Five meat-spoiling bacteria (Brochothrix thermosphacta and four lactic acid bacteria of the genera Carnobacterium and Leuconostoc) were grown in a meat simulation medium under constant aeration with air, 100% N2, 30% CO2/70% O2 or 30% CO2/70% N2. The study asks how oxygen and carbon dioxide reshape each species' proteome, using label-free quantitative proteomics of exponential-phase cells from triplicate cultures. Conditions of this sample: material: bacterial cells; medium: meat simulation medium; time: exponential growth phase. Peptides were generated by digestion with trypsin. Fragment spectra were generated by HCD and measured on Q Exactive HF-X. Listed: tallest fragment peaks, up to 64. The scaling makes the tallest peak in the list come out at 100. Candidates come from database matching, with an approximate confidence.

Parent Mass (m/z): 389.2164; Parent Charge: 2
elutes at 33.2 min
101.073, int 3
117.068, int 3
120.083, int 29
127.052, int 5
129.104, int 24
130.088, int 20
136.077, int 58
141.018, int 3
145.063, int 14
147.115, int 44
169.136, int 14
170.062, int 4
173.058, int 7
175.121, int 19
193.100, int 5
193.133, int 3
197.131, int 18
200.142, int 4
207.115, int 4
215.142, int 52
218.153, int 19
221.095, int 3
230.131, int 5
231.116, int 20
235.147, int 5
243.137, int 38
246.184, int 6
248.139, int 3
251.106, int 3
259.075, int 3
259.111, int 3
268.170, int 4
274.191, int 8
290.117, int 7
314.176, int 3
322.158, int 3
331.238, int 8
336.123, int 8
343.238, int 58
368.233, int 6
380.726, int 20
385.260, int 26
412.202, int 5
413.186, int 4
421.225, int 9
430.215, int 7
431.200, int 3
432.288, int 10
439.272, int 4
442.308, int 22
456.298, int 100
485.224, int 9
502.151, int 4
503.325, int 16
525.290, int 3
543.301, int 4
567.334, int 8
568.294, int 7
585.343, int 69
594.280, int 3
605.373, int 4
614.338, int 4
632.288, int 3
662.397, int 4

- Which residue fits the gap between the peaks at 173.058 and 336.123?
  Spacing 163.065 -> tyrosine (Y), residue mass 163.063.

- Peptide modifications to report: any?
  Yes. To be listed: deamidation on N1.

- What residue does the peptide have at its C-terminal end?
  Lysine (K).

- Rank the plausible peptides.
  N(deam)GYVPVK
Probability: 99%

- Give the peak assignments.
  129.10 -> y1-H2O | 130.09 -> y1-NH3 | 136.08 -> Y immonium | 145.06 -> a2 | 147.12 -> y1 | 173.06 -> b2 | 246.18 -> y2 | 336.12 -> b3 | 343.24 -> y3 | 442.31 -> y4 | 605.37 -> y5 | 662.40 -> y6

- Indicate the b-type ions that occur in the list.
  b2 and b3.

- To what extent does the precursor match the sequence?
  Calculation gives m/z 389.2107, hence an error of +14.6 ppm.

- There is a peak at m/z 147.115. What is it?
  m/z 147.115 is identified as y1, representing the last residue (K), charge 1+.

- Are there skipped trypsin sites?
  Missed sites: 0.